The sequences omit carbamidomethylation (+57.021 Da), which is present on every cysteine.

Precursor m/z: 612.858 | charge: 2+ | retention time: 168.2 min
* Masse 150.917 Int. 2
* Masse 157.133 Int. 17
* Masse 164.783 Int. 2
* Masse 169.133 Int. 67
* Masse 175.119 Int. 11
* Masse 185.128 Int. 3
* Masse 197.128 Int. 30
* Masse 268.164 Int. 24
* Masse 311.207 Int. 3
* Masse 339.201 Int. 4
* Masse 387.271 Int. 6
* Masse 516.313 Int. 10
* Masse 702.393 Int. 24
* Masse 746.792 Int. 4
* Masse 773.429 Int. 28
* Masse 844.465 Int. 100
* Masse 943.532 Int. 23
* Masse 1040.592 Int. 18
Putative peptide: unidentified

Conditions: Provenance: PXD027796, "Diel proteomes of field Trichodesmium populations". Conditions of this sample: organism: Trichodesmium; material: colonies of mixed morphology; setting: open ocean surface, subtropical Atlantic; extract: SDS protein extract, tryptic digest. The digesting enzyme was trypsin. Analysis was carried out on Q Exactive HF.